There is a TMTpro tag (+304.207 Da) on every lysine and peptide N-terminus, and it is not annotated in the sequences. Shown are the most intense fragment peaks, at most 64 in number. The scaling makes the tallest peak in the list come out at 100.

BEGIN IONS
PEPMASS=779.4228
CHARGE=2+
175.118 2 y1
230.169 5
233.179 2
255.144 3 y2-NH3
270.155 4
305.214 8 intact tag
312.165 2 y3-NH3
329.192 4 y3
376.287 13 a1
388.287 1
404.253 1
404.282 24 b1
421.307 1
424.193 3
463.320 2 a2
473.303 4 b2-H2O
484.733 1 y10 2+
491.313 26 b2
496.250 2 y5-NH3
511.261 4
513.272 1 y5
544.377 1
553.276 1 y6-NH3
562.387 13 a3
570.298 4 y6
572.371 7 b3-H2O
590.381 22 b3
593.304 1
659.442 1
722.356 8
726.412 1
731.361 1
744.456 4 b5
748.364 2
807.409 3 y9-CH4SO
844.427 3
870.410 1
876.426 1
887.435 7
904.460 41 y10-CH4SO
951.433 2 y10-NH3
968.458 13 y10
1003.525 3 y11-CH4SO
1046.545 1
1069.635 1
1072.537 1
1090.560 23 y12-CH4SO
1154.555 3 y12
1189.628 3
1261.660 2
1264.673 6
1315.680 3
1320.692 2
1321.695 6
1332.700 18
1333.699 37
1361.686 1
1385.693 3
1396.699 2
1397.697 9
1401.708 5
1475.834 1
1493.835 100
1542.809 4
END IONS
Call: VSVPGPM[Oxidation]GPSGPR
Chance of being right: 75%
Other candidates: VSVPGP[Oxidation]MGPSGPR (15%); VSVP[Oxidation]GPMGPSGPR (10%)
Positional isomers that this scan does not fully resolve.
Observed mass: 1556.831 Da

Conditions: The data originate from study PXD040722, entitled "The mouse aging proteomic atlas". Source species: Mus musculus. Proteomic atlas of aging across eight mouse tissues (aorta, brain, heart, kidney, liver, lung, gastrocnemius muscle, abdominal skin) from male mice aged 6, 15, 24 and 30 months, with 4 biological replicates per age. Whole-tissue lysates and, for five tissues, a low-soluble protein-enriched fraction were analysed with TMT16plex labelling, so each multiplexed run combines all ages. Sample conditions: strain: C57BL/6J; genotype: wild type; mixed in run: ages 6, 15, 24 and 30 months. Proteins were proteolysed with trypsin. Acquisition instrument: Orbitrap Fusion Lumos.